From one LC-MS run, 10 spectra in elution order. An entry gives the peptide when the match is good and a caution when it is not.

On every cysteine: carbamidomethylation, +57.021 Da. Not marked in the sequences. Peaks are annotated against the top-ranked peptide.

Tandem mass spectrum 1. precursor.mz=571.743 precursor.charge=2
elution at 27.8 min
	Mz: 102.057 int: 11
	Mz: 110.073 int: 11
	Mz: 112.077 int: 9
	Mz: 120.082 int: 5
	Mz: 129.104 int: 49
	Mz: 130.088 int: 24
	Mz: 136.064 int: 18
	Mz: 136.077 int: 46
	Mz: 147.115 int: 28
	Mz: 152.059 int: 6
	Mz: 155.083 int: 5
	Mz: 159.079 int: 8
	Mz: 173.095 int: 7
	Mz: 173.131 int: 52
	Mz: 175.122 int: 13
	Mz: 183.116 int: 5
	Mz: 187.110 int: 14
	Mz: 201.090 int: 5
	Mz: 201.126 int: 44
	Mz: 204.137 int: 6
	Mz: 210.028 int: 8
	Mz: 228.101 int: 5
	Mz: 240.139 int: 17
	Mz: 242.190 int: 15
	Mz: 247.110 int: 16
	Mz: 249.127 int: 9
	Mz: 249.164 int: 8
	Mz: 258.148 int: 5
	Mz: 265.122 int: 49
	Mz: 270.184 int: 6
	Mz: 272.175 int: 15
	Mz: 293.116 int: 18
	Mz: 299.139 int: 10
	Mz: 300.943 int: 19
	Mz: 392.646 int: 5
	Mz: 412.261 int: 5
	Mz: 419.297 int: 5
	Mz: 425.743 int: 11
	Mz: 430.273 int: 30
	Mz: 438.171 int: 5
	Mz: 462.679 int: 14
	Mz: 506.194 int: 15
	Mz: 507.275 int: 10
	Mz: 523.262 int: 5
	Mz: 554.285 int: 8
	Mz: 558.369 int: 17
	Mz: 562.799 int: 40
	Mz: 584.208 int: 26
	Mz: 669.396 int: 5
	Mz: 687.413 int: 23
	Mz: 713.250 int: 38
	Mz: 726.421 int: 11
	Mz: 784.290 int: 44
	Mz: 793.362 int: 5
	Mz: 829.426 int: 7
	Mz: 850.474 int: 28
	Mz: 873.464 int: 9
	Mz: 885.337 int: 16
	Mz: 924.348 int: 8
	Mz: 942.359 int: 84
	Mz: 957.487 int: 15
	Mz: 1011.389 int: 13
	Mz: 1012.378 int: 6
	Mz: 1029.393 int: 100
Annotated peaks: nothing assigned
Leading candidate: unidentified

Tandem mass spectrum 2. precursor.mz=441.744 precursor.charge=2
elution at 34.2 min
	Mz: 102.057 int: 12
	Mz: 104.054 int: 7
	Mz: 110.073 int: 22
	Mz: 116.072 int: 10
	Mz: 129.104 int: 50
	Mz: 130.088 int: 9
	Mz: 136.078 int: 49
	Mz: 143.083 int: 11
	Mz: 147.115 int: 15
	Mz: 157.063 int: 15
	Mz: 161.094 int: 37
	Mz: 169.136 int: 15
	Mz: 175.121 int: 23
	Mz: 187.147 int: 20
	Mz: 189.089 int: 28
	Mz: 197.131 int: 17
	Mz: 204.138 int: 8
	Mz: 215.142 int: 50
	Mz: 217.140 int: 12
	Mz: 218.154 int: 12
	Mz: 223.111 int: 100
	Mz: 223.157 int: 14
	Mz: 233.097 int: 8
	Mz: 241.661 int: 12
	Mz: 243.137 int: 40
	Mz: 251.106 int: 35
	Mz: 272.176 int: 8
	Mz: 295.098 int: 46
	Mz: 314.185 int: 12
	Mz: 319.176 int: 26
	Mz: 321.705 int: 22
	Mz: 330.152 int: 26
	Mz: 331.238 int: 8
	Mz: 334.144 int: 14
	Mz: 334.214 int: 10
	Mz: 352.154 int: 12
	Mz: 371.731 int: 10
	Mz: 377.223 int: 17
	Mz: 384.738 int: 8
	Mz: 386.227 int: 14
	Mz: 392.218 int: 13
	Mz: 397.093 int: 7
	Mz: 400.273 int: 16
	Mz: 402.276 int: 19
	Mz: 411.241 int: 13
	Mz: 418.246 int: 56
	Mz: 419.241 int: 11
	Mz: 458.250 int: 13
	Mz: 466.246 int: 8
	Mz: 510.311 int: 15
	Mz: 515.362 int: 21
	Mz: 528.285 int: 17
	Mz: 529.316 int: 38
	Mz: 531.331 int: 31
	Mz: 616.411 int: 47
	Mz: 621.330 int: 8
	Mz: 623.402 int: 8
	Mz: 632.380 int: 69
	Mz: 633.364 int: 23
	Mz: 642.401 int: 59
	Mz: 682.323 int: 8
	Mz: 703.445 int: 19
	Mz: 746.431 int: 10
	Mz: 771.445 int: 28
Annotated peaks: imm. Y at 136.078, y1 at 175.121, a2 at 223.111, b2-H2O at 233.097, b2 at 251.106, y3 at 319.176, b3-H2O at 334.144, b3 at 352.154, y4 at 418.246, y5 at 531.331, b6 at 621.330, y6 at 632.380
Leading candidate: SYTIVGSR (90%)
Mods: none; Intensity explained: 30%; Backbone bonds with an ion: 6 of 7; Residues the ladder does not order: S1-Y2

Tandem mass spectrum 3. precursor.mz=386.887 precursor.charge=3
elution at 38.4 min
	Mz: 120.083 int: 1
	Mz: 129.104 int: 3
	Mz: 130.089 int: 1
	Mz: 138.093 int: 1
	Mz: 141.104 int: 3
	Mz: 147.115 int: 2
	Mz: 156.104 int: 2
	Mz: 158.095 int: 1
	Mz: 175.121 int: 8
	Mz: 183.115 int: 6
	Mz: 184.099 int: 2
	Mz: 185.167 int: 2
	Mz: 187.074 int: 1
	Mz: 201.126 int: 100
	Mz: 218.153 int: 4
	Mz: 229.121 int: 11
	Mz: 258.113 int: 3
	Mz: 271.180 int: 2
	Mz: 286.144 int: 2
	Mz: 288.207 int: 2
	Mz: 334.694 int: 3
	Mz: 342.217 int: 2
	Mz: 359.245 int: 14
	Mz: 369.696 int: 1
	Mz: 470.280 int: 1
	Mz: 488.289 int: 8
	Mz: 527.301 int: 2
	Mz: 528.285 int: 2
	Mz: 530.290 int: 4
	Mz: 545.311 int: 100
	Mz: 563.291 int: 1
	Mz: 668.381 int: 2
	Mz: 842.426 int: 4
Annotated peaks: nothing assigned
Leading candidate: no peptide assigned

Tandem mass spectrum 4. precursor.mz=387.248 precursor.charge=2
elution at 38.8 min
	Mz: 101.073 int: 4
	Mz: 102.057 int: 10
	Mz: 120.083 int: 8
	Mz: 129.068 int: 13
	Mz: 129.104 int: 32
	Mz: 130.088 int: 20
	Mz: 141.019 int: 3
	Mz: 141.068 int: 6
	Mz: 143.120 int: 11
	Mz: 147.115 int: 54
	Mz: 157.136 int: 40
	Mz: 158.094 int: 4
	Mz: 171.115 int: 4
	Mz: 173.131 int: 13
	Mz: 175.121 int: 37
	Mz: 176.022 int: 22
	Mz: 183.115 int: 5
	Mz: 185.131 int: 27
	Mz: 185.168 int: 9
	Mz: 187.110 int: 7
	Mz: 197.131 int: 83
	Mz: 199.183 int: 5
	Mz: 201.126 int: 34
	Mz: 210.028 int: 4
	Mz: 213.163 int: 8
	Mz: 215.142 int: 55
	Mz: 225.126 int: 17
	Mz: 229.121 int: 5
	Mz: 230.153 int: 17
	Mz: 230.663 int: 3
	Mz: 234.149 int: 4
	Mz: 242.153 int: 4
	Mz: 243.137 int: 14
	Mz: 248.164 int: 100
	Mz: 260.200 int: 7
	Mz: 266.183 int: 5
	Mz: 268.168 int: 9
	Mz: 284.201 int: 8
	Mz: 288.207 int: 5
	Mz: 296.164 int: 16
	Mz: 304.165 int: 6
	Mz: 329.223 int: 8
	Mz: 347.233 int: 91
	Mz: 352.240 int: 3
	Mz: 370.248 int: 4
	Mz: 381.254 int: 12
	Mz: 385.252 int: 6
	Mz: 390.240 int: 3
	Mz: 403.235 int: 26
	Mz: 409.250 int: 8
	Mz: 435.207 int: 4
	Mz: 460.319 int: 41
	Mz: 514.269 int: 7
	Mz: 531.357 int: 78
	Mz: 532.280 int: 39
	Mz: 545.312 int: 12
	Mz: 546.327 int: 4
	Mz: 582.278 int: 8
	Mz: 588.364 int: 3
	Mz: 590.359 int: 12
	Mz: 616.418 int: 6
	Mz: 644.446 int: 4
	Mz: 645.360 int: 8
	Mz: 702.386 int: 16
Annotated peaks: a1 at 102.057, y1-H2O at 129.104, y1-NH3 at 130.088, y1 at 147.115, int(LA-CO) at 157.136, int(VT-CO) at 173.131, int(VT-H2O) at 183.115, int(LA) at 185.131, int(LV-CO) at 185.168, int(VT) at 201.126, int(LV) at 213.163, a2 at 215.142, b2-H2O at 225.126, y2-H2O at 230.153, y4++ at 230.663, b2 at 243.137, y2 at 248.164, y5++ at 266.183, int(ALV) at 284.201, b3-H2O at 296.164, y3-H2O at 329.223, y3 at 347.233, int(ALVT) at 385.252, b4-H2O at 409.250, y4 at 460.319, y5 at 531.357, y6 at 644.446
Leading candidate: ELALVTK (95%)
Mods: none; Intensity explained: 63%; Backbone bonds with an ion: 6 of 6; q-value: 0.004; Residues the ladder does not order: none

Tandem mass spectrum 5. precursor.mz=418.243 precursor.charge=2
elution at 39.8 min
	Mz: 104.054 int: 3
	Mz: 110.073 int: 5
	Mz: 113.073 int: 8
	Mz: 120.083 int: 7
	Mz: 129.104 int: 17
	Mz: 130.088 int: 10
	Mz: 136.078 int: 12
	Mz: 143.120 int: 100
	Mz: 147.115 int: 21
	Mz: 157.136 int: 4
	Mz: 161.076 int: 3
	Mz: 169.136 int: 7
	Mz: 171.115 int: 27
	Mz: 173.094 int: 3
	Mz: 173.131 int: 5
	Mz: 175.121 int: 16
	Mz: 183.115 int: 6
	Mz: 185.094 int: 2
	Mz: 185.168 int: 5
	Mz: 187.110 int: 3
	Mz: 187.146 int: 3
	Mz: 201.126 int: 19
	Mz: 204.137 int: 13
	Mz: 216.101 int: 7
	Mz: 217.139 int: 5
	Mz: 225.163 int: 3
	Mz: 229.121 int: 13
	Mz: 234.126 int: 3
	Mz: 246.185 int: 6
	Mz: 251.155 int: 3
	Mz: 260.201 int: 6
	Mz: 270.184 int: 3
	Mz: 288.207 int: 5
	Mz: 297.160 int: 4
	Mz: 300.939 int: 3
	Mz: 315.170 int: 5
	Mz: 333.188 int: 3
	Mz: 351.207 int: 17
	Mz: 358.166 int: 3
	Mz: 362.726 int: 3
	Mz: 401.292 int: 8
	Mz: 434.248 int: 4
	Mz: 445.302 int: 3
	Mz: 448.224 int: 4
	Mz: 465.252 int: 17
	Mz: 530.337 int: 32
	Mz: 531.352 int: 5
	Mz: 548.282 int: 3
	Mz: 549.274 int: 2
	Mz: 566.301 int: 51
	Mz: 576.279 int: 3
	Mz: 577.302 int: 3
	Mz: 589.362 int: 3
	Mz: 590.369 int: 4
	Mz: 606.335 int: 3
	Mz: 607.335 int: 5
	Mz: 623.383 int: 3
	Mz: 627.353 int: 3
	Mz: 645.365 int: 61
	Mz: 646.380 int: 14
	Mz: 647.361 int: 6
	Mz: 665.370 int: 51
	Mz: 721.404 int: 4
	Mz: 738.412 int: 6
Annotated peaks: imm. F at 120.083, y1-H2O at 129.104, y1-NH3 at 130.088, a2 at 143.120, y1 at 147.115, b2 at 171.115, int(VT-CO) at 173.131, int(VT-H2O) at 183.115, y2-NH3 at 187.110, int(VT) at 201.126, y2 at 204.137, int(TN) at 216.101, b3 at 270.184, int(VTN-H2O) at 297.160, int(VTN) at 315.170, y6++ at 333.188, y3 at 351.207, y4-NH3 at 448.224, y4 at 465.252, y5-NH3 at 549.274, y5 at 566.301, y6-H2O at 647.361, y6 at 665.370
Leading candidate: GLVTNFGK (95%)
Mods: none; Intensity explained: 58%; Backbone bonds with an ion: 6 of 7; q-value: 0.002; Residues the ladder does not order: G1-L2

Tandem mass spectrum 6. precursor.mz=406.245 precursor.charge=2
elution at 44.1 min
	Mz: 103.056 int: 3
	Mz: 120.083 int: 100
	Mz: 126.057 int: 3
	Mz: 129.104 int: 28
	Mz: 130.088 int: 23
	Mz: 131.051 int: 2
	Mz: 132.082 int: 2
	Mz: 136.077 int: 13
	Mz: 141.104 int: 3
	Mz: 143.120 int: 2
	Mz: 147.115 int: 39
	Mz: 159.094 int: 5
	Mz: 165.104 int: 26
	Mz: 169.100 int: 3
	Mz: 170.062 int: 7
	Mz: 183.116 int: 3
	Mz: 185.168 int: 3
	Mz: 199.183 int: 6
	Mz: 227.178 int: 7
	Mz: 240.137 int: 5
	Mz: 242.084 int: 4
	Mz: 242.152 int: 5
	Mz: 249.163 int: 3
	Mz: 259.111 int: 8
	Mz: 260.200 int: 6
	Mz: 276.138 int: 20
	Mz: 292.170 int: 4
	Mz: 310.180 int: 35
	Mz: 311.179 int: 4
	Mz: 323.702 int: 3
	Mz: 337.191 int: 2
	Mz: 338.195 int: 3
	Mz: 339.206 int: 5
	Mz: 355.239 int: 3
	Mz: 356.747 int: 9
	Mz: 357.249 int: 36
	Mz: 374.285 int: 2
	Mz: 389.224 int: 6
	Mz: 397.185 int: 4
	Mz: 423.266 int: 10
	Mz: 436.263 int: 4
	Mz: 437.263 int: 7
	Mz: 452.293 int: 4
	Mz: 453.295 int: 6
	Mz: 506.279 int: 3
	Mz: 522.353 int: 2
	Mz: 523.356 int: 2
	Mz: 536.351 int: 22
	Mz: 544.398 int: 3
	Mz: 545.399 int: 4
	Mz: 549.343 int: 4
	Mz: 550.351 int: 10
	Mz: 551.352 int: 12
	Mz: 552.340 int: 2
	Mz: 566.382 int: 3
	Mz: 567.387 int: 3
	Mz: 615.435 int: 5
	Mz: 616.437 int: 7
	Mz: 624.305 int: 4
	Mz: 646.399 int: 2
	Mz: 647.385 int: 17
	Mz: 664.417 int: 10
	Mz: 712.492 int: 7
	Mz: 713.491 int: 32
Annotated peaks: nothing assigned
Leading candidate: unknown

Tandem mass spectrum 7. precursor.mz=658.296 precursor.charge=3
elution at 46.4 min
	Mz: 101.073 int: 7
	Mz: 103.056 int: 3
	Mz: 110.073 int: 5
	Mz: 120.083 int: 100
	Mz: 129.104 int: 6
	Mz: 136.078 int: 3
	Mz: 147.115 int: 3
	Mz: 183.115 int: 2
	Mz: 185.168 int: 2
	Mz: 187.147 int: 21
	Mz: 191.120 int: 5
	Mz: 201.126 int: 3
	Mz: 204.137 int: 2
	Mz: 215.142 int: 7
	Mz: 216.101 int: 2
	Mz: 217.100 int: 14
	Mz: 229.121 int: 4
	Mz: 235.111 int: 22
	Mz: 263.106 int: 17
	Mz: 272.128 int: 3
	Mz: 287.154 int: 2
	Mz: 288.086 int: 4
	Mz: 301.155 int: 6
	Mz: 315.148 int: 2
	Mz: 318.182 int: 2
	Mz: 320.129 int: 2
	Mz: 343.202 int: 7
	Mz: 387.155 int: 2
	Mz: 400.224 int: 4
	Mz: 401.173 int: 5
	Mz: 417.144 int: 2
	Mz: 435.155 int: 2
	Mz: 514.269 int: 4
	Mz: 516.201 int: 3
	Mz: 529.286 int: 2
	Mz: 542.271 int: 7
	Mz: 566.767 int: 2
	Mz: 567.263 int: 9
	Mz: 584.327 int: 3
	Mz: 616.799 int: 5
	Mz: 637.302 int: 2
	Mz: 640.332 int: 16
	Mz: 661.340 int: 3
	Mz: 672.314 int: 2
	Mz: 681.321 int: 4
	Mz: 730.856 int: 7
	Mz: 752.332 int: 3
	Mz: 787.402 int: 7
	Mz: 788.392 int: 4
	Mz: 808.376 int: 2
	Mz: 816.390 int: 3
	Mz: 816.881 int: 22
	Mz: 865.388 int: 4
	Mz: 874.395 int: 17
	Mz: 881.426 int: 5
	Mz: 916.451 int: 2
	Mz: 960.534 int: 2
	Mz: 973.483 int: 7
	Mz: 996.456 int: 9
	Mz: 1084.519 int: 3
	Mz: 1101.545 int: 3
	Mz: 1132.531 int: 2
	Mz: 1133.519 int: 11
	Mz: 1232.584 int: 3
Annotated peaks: nothing assigned
Leading candidate: no peptide assigned

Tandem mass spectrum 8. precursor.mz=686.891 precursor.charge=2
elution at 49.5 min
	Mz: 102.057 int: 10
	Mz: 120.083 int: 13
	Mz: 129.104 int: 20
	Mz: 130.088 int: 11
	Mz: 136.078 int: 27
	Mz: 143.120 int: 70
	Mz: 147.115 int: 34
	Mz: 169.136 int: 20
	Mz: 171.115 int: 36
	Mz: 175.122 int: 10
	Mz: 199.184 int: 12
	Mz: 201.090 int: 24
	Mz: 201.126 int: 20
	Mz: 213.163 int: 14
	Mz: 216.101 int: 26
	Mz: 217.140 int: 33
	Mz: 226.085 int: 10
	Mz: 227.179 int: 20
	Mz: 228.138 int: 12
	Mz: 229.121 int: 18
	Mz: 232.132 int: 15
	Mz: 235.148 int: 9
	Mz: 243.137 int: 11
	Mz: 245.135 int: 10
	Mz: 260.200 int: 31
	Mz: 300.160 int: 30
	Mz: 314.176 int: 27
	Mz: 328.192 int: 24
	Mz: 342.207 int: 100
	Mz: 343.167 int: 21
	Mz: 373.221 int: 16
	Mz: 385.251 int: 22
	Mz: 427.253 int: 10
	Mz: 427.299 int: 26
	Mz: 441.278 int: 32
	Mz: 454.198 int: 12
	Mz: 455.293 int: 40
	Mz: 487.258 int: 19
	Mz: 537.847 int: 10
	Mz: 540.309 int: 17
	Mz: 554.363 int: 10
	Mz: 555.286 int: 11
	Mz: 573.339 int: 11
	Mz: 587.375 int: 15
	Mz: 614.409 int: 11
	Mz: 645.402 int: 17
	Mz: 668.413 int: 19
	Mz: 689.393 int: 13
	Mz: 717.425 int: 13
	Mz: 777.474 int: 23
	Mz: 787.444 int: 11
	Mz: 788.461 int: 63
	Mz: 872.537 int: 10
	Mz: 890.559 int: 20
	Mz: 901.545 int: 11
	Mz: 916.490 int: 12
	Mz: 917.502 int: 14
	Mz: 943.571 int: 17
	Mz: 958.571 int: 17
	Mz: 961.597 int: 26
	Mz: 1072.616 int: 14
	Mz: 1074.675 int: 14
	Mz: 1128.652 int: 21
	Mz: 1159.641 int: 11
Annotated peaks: y1-H2O at 129.104, y1-NH3 at 130.088, y1 at 147.115, a2 at 217.140, b2 at 245.135, y6 at 645.402, y8 at 872.537, y9 at 943.571, y11 at 1128.652
Leading candidate: IMGQANISLLGQK (75%); or anything else (25%)
Probably co-isolated: AEVLALYLKPTR, charge 2, m/z 687.42; its peaks: y1 at 175.122, b2 at 201.090, b3 at 300.160, y5 at 614.409, y6 at 777.474, y7 at 890.559, y8 at 961.597

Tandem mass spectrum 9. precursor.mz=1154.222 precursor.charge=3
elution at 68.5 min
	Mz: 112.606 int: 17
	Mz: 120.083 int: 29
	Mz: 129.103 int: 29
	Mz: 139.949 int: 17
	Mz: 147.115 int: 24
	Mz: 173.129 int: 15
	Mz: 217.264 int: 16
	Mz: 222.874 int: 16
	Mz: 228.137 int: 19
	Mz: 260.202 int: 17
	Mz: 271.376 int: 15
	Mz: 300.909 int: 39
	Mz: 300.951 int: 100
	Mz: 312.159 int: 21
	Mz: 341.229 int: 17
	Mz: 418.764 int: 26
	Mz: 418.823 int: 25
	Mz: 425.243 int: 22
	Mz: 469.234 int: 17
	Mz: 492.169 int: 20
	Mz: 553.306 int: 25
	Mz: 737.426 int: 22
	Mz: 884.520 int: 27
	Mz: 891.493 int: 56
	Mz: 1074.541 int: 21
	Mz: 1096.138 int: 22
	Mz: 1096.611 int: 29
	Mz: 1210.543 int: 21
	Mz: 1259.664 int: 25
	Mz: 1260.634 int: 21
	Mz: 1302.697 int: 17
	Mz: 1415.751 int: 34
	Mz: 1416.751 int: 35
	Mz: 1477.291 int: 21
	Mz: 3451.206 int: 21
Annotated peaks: nothing assigned
Leading candidate: no peptide assigned

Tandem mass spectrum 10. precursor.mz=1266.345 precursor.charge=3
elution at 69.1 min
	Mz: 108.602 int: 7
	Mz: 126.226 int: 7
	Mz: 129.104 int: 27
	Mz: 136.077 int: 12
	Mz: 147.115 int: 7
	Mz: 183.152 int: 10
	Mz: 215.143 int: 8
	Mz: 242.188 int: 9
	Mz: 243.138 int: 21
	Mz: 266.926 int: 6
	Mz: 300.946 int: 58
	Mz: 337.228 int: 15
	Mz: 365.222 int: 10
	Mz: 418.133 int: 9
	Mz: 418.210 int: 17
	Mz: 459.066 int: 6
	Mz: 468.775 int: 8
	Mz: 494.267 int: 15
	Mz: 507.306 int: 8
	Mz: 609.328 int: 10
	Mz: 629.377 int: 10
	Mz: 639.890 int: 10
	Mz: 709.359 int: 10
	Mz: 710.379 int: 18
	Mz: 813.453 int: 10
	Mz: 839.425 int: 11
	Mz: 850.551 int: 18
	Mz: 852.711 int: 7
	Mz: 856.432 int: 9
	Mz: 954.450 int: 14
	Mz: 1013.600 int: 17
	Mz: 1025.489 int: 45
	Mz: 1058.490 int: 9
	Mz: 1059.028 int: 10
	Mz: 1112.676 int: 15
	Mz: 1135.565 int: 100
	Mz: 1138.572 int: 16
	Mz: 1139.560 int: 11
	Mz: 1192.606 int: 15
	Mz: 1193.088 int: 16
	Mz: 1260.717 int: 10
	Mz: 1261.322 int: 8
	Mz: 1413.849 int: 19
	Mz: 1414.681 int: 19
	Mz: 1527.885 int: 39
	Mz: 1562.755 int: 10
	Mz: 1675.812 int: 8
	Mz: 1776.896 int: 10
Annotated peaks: y1-H2O at 129.104, imm. Y at 136.077, y1 at 147.115, a2 at 215.143, y2-H2O at 242.188, b2 at 243.138, int(PGPI) at 365.222, int(PGPIE) at 494.267, b9++ at 507.306, y5 at 609.328, y6 at 710.379, y7 at 839.425, b8 at 850.551, y8 at 954.450, b9 at 1013.600, y9 at 1025.489, y18++ at 1058.490, b10 at 1112.676, y20++ at 1135.565, y10 at 1138.572, b13 at 1413.849, y12 at 1414.681, b14 at 1527.885, y14 at 1675.812
Leading candidate: LELKPLGVYVTTVNPGPIETNFFEIADETGEYLK (90%)
Mods: none; Intensity explained: 62%; Backbone bonds with an ion: 16 of 33; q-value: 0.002; Residues the ladder does not order: L1-E2, L3-V8, T11-V13, P15-G16, P17-T20, N21-F22, F23-E24, G30-L33

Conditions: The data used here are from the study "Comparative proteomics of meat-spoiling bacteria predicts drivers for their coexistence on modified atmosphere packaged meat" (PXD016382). Sample details: material: bacterial cells; medium: meat simulation medium; time: exponential growth phase. Protein digestion was performed with trypsin. MS instrument: Q Exactive HF-X | fragmentation: HCD.